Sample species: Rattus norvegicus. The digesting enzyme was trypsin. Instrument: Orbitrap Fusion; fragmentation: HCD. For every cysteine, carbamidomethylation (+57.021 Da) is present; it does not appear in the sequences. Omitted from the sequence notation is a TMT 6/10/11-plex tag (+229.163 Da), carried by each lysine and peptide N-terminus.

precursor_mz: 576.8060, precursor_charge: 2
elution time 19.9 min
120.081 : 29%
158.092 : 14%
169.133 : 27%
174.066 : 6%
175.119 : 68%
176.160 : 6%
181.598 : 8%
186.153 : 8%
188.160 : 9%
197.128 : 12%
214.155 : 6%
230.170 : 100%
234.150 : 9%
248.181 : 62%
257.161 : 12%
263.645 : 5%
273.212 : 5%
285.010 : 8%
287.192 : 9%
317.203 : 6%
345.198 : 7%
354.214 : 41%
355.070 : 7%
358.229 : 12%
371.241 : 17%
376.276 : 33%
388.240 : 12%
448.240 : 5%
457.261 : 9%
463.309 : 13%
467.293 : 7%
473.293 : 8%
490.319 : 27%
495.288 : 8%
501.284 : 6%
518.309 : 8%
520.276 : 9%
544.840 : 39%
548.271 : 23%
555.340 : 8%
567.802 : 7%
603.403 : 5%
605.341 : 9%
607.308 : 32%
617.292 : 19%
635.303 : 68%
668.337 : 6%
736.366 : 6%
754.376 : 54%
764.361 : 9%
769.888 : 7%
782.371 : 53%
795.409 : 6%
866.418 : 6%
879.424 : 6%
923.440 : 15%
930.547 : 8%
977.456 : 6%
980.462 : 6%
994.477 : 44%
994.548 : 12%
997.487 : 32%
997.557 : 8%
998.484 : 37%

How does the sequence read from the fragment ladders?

Precursor (2+) at m/z 576.8060: neutral mass 1151.597 Da.

With water plus a proton (19.018) as the starting point, the y ladder from the C-terminus reads:
y1 175.119: +156.101 = R
y3 371.241: +196.122 = possibly P + V
y4 518.309: +147.068 = F
y5 605.341: +87.032 = S
y7 866.418: +261.077 = possibly C(+57.02) + T, or M(+15.99) + N
MH+ minus the last y ion: 286.19 = G with the terminal +229.16

Start at 1.007 (a proton) and follow the b series from the N-terminus:
b1 287.192: +286.185 = G with the terminal +229.16
b2 388.240: +101.048 = T
b3 548.271: +160.031 = C(+57.02)
b4 635.303: +87.032 = S
b5 782.371: +147.068 = F
b6 879.424: +97.053 = P
MH+ - H2O - last b ion: 255.17 = possibly R + V

Across the two ladders, b 879.424 to the complement of y 175.119: 99.07 = V

GTCSFPVR, calculated mass 1151.596 Da, is the peptide that was matched.

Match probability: 0.99
Ion assignments: y1 (175.119), y3 (371.241), y4 (518.309), y5 (605.341), y7 (866.418), b1 (287.192), b2 (388.240), b3 (548.271), b4 (635.303), b5 (782.371), b6 (879.424), y1-NH3 (158.092), y2-NH3 (257.161), y3-NH3 (354.214), y4-NH3 (501.284), b4-H2O (617.292), b5-H2O (764.361), a3 (520.276), a4 (607.308), a5 (754.376), precursor-H2O²⁺ (567.802), imm F (120.081), intact tag (230.170)